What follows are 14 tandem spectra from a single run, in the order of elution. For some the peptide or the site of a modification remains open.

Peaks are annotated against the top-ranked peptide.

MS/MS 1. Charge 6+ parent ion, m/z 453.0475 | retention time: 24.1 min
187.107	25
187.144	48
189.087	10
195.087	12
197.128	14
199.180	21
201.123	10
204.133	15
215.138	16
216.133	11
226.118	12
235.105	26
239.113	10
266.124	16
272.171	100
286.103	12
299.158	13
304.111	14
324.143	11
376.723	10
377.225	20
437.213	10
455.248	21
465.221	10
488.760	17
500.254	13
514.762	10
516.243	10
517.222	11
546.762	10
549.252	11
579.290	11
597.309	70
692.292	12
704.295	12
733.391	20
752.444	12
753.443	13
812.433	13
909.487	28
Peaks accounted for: y4+ (500.25), y5+ +P (597.31), y5++ (299.16), y7+ +SK (812.43), y8+ +P (909.49), y8++ (455.25), b2+ +TS (189.09), b3+ +D (304.11), b3-H2O+ (286.10), int AGH (266.12), int HVAE (437.21)
Peptide call: TSDFDDVAGHWHVAEHPSKPSHTR
Confidence in the match: 0.90
Formula: C118H169N37O38 | Explained intensity: 30% | Bonds covered: 6 of 23 | Protein match: START domain-containing protein (PTTT1_LOCUS53182, A0A8J9SHF1) | Residues whose order the peaks leave open: T1-S2, F4-H16, S18-K19, S21-R24

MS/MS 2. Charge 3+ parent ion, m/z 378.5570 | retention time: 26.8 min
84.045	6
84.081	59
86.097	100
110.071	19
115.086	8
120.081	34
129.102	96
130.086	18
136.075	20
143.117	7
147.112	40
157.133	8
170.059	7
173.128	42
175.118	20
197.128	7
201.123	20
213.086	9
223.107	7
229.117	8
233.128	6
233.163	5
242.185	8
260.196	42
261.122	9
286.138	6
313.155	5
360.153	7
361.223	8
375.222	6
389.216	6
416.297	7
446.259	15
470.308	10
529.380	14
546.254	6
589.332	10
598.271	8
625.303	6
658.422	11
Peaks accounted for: y1+ +K (147.11), y2+ +I (260.20), y3+ +D (375.22), y4+ +A (446.26), b2+ +SL (201.12), b5+ +KPY (589.33), y1-H2O+ (129.10), y1-NH3+ (130.09), y2-H2O+ (242.19), a2+ (173.13), int DI (229.12), int PY-CO (233.13), int PY (261.12), int VAD (286.14), int KPY (389.22), int PYVAD (546.25), imm. K-NH3 (84.08), imm. L/I (86.10), imm. Y (136.08)
Peptide call: SLKPYVADIK
Confidence in the match: 0.99
Formula: C53H88N12O15 | Explained intensity: 71% | Bonds covered: 6 of 9 | Protein match: Membrane insertase YidC/Oxa/ALB C-terminal domain-containing protein (Albino3, B7G144) | Residues whose order the peaks leave open: S1-L2, K3-Y5

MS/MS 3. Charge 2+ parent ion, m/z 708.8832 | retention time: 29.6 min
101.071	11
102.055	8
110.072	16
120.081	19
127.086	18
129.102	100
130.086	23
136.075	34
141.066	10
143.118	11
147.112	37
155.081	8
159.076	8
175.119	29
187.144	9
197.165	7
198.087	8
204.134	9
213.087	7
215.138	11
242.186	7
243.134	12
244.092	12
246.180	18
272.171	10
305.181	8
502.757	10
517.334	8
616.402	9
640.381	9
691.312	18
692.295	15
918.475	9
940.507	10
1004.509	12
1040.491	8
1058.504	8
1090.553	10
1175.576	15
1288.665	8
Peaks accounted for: y1+ +K (147.11), y2+ +V (246.18), y5+ +GTI (517.33), y6+ +V (616.40), y11+ (1175.58), y12+ +L (1288.67), b2+ +KL (242.19), b10+ (1058.50), y1-H2O+ (129.10), y1-NH3+ (130.09), b10-H2O+ (1040.49), imm. E (102.06)
Peptide call: KLEEADDVGTIVK
Confidence in the match: 0.99
Formula: C61H105N15O23 | Explained intensity: 41% | Bonds covered: 7 of 12 | Protein match: HTH cro/C1-type domain-containing protein (PTTT1_LOCUS18265, A0A8J9X5U1) | Residues whose order the peaks leave open: E3-D7, G9-T10

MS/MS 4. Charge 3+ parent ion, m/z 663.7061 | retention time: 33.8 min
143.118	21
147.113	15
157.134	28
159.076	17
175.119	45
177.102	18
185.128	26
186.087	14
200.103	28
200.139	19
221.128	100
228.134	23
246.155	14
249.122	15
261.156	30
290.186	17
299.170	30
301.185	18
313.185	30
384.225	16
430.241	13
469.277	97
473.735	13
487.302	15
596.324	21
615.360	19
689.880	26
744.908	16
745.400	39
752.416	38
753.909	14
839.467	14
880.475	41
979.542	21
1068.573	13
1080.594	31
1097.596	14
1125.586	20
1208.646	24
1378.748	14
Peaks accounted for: y1+ +R (175.12), y2+ +A (246.16), y4+ +QL (487.30), y5+ +Q (615.36), y6+ +H (752.42), y7+ +Q (880.48), y8+ +V (979.54), y9+ +T (1080.59), y10+ +Q (1208.65), y12+ +GL (1378.75), y12++ (689.88), y13++ +Q (753.91), b2+ +LA (185.13), b3+ +Q (313.19), b4+ +A (384.23), y13-H2O++ (744.91), y13-NH3++ (745.40), a2+ (157.13), int QG (186.09), int AQ (200.10), int VQ-CO (200.14), int VQ (228.13), int QAV (299.17)
Peptide call: LAQAVQGLQTVQHQQLAR
Confidence in the match: 0.99
Formula: C85H145N29O26 | Explained intensity: 55% | Bonds covered: 14 of 17 | Protein match: SUN domain-containing protein (PHATR_46912, B5Y466) | Residues whose order the peaks leave open: L1-A2, G7-L8, Q15-L16

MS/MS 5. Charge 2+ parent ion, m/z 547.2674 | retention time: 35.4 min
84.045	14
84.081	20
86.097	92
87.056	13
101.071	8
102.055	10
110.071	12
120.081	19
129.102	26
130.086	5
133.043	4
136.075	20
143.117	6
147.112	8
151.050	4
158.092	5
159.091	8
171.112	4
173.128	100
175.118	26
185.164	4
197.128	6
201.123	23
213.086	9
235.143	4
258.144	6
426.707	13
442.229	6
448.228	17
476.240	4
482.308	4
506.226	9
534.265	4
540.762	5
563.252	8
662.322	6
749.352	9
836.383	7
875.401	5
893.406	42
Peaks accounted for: y1+ +R (175.12), y3+ +WS (448.23), y4+ +D (563.25), y5+ +V (662.32), y6+ +S (749.35), y7+ +S (836.38), y8+ +G (893.41), b2+ +SL (201.12), b3+ +G (258.14), y1-NH3+ (158.09), y8-H2O+ (875.40), a2+ (173.13), int LG-CO (143.12), int LG (171.11), imm. L/I (86.10), imm. W (159.09)
Peptide call: SLGSSVDWSR
Confidence in the match: 0.99
Formula: C46H72N14O17 | Explained intensity: 61% | Bonds covered: 7 of 9 | Protein match: Valine--tRNA ligase, mitochondrial (PHATRDRAFT_43016, B7FQC5) | Residues whose order the peaks leave open: S1-L2, W8-S9

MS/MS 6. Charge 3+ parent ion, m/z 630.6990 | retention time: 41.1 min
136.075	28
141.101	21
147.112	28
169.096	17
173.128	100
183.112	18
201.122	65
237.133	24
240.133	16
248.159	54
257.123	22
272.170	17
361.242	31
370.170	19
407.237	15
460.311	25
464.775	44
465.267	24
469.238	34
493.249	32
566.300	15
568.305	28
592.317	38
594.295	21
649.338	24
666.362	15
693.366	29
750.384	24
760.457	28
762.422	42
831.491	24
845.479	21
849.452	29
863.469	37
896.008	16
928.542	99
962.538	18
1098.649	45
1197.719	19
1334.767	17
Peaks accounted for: y1+ +K (147.11), y2+ +T (248.16), y3+ +I (361.24), y4+ +V (460.31), y7+ +SNV (760.46), y8+ +A (831.49), y9+ +P (928.54), y9++ (464.78), y11+ +GI (1098.65), y12+ +V (1197.72), y13+ +H (1334.77), y17++ (845.48), y18++ +T (896.01), b2+ +VT (201.12), b7+ (693.37), b9+ +VG (849.45), b10+ +I (962.54), b14++ (666.36), b2-H2O+ (183.11), b3-H2O+ (240.13), a2+ (173.13), int PA-CO (141.10), int PA (169.10), int VH (237.13), int GAQ (257.12), int PASN (370.17), int HVGI (407.24), int PASNV (469.24), int PASNVV (568.31)
Peptide call: VTGAQVHVGIPASNVVITK
Confidence in the match: 0.99
Formula: C84H144N24O25 | Explained intensity: 75% | Bonds covered: 14 of 18 | Protein match: KOW domain-containing protein (PTTT1_LOCUS48903, A0A8J9TMB3) | Residues whose order the peaks leave open: G3-V6, S13-N14

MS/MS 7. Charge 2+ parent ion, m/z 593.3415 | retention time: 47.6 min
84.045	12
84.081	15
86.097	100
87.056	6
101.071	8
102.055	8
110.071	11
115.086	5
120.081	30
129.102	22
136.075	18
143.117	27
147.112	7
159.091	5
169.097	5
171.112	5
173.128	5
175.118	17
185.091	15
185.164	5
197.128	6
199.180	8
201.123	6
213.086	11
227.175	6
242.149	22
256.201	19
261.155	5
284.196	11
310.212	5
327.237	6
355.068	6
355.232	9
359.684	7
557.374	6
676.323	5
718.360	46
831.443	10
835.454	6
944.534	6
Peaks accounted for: y1+ +R (175.12), y6+ (718.36), y6++ (359.68), y7+ +L (831.44), y8+ +L (944.53), b3+ +AGI (242.15), b4+ +L (355.23), a2+ (101.07), a4+ (327.24), int GI-CO (143.12), int GI (171.11), int IL-CO (199.18), int IL (227.18), int GIL (284.20), imm. Q-NH3 (84.05), imm. L/I (86.10), imm. N (87.06), imm. F (120.08)
Peptide call: AGILLPNQGFR
Confidence in the match: 0.90
Formula: C54H88N16O14 | Explained intensity: 63% | Bonds covered: 4 of 10 | Protein match: Uncharacterized protein (PHATR_33571, B5Y5N4) | Residues whose order the peaks leave open: A1-I3, P6-F10

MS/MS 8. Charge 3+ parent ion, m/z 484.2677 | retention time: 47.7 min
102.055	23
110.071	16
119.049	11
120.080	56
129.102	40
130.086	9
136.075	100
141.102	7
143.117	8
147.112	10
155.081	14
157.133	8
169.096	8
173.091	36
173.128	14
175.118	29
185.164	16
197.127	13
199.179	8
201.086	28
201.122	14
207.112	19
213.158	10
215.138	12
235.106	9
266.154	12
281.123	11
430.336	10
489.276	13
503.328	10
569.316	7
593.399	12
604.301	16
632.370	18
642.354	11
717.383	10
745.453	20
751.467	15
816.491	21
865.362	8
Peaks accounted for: y1+ +R (175.12), y4+ +LSK (503.33), y5+ +E (632.37), y6+ +L (745.45), y7+ +A (816.49), y10++ +SSF (569.32), b2+ +AE (201.09), a2+ (173.09), imm. E (102.06), imm. F (120.08)
Peptide call: AELSSFALELSKR
Confidence in the match: 0.99
Formula: C64H107N17O21 | Explained intensity: 35% | Bonds covered: 7 of 12 | Protein match: Mechanosensitive ion channel MscS domain-containing protein (PTTT1_LOCUS54621, A0A8J9XAP1) | Residues whose order the peaks leave open: A1-E2, S4-F6, L10-K12

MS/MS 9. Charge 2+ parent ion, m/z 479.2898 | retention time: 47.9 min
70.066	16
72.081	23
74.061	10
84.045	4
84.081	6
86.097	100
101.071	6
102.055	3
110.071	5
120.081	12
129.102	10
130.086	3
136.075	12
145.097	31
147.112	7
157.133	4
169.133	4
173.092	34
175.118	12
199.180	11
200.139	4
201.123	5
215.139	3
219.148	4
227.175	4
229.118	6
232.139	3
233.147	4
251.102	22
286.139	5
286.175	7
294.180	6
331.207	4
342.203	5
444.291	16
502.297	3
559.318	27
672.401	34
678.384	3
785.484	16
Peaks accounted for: y1+ +R (175.12), y4+ +VLD (502.30), y6+ +GL (672.40), y7+ +L (785.48), b2+ +TA (173.09), b3+ +L (286.18), a1+ (74.06), a2+ (145.10), int LD-CO (201.12), int LD (229.12), imm. V (72.08), imm. L/I (86.10)
Peptide call: TALGLVLDR
Confidence in the match: 0.95
Formula: C42H76N12O13 | Explained intensity: 57% | Bonds covered: 4 of 8 | Protein match: Uncharacterized protein (PTTT1_LOCUS24325, A0A8J9X477) | Residues whose order the peaks leave open: T1-A2, G4-L5, V6-D8

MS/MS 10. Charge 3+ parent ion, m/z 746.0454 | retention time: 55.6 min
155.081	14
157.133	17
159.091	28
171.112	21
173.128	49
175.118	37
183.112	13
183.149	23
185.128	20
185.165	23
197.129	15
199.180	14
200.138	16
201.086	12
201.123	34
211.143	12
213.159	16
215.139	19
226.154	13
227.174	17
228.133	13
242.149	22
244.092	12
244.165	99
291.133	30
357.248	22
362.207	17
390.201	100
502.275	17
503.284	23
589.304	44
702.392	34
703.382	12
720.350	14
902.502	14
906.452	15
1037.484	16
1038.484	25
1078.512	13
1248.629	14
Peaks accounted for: y1+ +R (175.12), y4+ +AQQ (502.28), y5+ +S (589.30), y6+ +L (702.39), y8+ +SL (902.50), b2+ +GL (171.11), b3+ +A (242.15)
Peptide call: GLAPSQVSSGDTSFSLLSAQQR
Confidence in the match: 0.90
Formula: C94H154N28O35 | Explained intensity: 20% | Bonds covered: 7 of 21 | Protein match: Uncharacterized protein (PHATRDRAFT_48972, B7G927) | Residues whose order the peaks leave open: G1-L2, P4-F14, S15-L16, A19-Q21

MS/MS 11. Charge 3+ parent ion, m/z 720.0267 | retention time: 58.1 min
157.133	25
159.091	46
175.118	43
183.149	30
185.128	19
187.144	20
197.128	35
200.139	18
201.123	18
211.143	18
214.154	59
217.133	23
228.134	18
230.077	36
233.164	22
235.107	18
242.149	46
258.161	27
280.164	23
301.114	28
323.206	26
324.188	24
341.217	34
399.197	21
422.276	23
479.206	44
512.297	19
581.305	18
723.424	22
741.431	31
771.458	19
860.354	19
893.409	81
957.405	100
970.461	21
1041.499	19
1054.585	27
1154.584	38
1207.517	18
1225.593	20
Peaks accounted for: y3+ +HDK (399.20), y8+ (860.35), y9+ +P (957.41), y9++ (479.21), b2+ +QI (242.15), b3+ +V (341.22), b7+ (741.43), y9-CH4SO+ (893.41), b3-H2O+ (323.21), b3-NH3+ (324.19), b4-H2O+ (422.28), a2+ (214.15)
Peptide call: QIVVPFGPLSYPAGDM(ox)AHDK
Confidence in the match: 0.90
Formula: C98H148N24O29S | Explained intensity: 42% | Bonds covered: 6 of 19 | Protein match: peptidylprolyl isomerase (PTTT1_LOCUS14884, A0A8J9S3Z4) | Residues whose order the peaks leave open: Q1-I2, V4-G7, P8-Y11, A13-A17, H18-K20

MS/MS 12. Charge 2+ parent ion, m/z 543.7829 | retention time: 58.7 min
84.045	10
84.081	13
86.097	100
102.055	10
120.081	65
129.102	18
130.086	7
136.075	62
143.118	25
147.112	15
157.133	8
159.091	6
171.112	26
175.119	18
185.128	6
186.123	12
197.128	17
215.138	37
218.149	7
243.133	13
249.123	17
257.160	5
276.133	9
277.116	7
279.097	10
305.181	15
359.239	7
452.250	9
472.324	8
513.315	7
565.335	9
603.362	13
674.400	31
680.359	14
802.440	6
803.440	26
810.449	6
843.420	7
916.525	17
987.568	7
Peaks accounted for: y1+ +K (147.11), y6+ (810.45), b2+ +FE (277.12), y1-H2O+ (129.10), y1-NH3+ (130.09), a2+ (249.12), imm. E-H2O (84.05), imm. K-NH3 (84.08), imm. L/I (86.10), imm. E (102.06), imm. F (120.08)
Peptide call: FEFQFQIK
Confidence in the match: 0.50
Close rivals: TLPPNMTNAK, 0.05; something else, 0.45
The fragments do not clearly separate these candidates.

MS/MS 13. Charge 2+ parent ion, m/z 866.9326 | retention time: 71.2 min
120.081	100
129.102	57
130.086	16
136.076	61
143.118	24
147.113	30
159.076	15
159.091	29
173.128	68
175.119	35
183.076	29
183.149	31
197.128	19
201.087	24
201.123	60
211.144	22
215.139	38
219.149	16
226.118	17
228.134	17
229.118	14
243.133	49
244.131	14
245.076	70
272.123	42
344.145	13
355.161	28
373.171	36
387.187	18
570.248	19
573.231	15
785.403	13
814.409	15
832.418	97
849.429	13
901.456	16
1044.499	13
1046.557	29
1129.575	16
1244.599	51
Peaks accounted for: b2+ +SI (201.12), b4+ +AD (387.19), b9+ (901.46), b11+ +LD (1129.58), b12+ +D (1244.60), y2-H2O+ (245.08), y15-H2O++ (814.41), a2+ (173.13), int LDD (344.15), int ADVS (373.17)
Peptide call: SIADVSKAELDDILED
Confidence in the match: 0.90
Formula: C73H121N17O31 | Explained intensity: 28% | Bonds covered: 5 of 15 | Protein match: 3-hydroxyisobutyryl-CoA hydrolase (PTTT1_LOCUS54192, A0A8J9U0B6) | Residues whose order the peaks leave open: S1-I2, A3-D4, V5-E9, L10-D11, I13-D16

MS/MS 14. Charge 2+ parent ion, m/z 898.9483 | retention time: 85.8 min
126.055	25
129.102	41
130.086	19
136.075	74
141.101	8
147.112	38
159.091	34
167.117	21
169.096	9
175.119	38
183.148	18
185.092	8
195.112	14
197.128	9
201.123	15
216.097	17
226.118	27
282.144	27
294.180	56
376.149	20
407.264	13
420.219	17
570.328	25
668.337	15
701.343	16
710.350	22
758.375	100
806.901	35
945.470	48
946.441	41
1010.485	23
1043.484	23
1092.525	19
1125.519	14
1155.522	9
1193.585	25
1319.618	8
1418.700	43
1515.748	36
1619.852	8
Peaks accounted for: y1+ +K (147.11), y2+ +F (294.18), y3+ +L (407.26), y4+ +Y (570.33), y7+ +PYD (945.47), y9+ +TF (1193.59), y11+ +PQ (1418.70), y12+ +P (1515.75), y12++ (758.38), y13++ +P (806.90), b2+ +(ac)-AA (185.09), b3+ +P (282.14), y1-H2O+ (129.10), y1-NH3+ (130.09), y11-NH3++ (701.34), int AP-CO (141.10), int PP-CO (167.12), int AP (169.10), int PP (195.11), int PQ (226.12), int PYD (376.15), int PPPQTF (668.34), imm. Y (136.08)
Peptide call: (ac)-AAPPPQTFPYDYLFK
Confidence in the match: 0.99
Formula: C89H121N17O23 | Explained intensity: 68% | Bonds covered: 9 of 14 | Protein match: Uncharacterized protein (PTTT1_LOCUS54502, A0A8J9X8Z0) | Residues whose order the peaks leave open: A1-A2, P5-Q6, T7-F8, P9-D11

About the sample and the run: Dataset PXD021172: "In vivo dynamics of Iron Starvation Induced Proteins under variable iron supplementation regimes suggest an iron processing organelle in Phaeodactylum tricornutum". Sample species: Phaeodactylum tricornutum. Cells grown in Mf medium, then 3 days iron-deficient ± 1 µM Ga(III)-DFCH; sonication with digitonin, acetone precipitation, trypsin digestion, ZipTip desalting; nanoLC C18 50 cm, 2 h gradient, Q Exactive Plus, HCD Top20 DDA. Experimental condition: material: cells. Cleaved with trypsin. Instrument used: Q Exactive Plus.